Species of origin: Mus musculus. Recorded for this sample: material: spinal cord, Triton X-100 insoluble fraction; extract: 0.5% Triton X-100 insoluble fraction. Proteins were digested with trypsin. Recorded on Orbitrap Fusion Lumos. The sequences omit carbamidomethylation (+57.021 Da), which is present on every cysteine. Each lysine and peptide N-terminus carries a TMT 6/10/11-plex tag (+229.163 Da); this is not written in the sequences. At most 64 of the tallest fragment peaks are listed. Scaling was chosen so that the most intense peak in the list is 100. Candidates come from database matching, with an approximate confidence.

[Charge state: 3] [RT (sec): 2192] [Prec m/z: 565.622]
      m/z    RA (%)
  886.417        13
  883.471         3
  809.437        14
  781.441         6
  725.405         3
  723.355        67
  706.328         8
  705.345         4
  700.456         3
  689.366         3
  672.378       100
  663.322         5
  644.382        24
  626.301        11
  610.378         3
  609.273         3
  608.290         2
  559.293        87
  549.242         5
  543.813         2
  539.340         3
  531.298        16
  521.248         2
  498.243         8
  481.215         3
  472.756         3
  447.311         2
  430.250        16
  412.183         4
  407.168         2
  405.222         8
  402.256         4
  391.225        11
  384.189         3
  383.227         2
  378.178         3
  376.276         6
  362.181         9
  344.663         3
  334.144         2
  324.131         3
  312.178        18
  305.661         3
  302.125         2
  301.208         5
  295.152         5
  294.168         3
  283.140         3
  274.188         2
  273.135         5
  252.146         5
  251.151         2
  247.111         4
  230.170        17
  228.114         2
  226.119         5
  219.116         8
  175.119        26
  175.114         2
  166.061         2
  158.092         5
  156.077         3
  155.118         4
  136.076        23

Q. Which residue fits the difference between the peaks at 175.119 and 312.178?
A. The distance between the peaks is 137.059, which fits the residue mass of histidine (H), 137.059.

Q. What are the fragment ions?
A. 175.119 y1, 312.178 y2, 498.243 y4, 626.301 y5, 723.355 y6, 362.181 y6(2+), 886.417 y7, 301.208 b1, 430.250 b2, 559.293 b3, 672.378 b4, 809.437 b5, 405.222 b5(2+), 158.092 y1-17, 294.168 y2-18, 295.152 y2-17, 481.215 y4-17, 608.290 y5-18, 609.273 y5-17, 705.345 y6-18, 706.328 y6-17, 402.256 a2, 531.298 a3, 644.382 a4, 781.441 a5, 226.119 internal PQ, 251.151 internal LH, 283.140 internal PQG, 324.131 internal GEH, 412.183 internal PQGE, 549.242 internal PQGEH, 136.076 Y immonium, 230.170 tag ion

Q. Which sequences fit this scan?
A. AEELHYPQGEHR (99%)